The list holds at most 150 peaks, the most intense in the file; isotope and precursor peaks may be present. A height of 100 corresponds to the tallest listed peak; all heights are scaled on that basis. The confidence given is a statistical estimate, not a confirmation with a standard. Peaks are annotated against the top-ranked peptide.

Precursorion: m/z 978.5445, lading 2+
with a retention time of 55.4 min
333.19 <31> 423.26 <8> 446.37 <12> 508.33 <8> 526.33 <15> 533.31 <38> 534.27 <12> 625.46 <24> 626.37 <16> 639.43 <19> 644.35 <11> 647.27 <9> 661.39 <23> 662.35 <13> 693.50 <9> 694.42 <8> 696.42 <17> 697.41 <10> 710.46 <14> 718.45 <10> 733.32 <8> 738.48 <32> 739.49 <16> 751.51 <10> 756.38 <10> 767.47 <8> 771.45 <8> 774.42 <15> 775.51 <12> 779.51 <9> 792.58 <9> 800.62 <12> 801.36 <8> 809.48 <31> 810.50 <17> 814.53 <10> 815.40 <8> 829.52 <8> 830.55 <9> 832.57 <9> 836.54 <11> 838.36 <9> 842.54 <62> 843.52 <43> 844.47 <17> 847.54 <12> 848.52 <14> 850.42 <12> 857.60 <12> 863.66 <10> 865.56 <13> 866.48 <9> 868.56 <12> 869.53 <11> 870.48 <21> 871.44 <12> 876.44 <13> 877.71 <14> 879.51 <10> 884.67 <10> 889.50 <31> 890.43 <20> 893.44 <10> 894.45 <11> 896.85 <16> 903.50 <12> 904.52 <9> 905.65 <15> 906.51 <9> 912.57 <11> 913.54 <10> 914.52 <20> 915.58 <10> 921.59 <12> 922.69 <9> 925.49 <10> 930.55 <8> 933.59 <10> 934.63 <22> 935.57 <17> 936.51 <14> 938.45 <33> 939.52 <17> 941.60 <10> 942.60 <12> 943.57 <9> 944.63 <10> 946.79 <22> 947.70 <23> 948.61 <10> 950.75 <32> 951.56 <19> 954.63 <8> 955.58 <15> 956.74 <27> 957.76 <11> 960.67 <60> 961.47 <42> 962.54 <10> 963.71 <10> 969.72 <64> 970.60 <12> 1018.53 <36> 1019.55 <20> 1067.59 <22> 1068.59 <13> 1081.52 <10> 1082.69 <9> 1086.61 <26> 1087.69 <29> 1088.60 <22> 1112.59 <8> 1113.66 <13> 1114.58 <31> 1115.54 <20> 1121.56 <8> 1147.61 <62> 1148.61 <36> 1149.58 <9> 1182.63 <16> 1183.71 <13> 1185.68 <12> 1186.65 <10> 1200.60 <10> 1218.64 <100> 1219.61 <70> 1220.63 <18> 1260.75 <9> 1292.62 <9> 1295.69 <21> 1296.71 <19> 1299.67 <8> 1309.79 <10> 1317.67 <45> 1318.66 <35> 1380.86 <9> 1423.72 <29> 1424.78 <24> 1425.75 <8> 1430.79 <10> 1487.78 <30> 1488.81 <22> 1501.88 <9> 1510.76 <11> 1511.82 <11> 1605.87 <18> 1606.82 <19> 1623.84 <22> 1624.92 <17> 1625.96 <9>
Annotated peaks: y3+ 333.19, y4+ 446.37, b5-H2O+ 508.33, b5+ 526.33, y5+ 533.31, y5+ isotope 534.27, b6+ 639.43, y6-NH3+ 644.35, y6+ 661.39, y6+ isotope 662.35, a7+ 710.46, b7+ 738.48, b7+ isotope 739.49, y7+ 774.42, y15++ 801.36, b8+ 809.48, b8+ isotope 810.50, y16++ 857.60, y8+ 889.50, y8+ isotope 890.43, b9+ 938.45, b9+ isotope 939.52, p-H2O++ 969.72, y9+ 1018.53, y9+ isotope 1019.55, b10+ 1067.59, b10+ isotope 1068.59, y10+ 1147.61, y10+ isotope 1148.61, b11+ 1182.63, b11+ isotope 1183.71, y11-H2O+ 1200.60, y11+ 1218.64, y11+ isotope 1219.61, b12+ 1295.69, b12+ isotope 1296.71, y12-H2O+ 1299.67, y12+ 1317.67, y12+ isotope 1318.66, b13+ 1423.72, b13+ isotope 1424.78, y13+ 1430.79, y14+ 1487.78, y14+ isotope 1488.81, b14+ 1510.76, b14+ isotope 1511.82, b15-H2O+ 1605.87, b15+ 1623.84, b15+ isotope 1624.92
Assignment: IEIIGLVAEEDLQSLSVK - 90%
Molecular formula: C87H150N20O30; Error: -4.2 ppm; Explained intensity: 46%; Bonds covered: 14 of 17; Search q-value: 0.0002; Order not fixed by the main ion series: I1-E2, S16-K18

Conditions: Conditions of this sample: run type: standard; material: synthetic tryptic peptide pool. The mass spectrometer used was Orbitrap Fusion ETD, with CID as the fragmentation method. Expect fragment mass errors of up to 0.5 m/z. Material: synthetic peptides.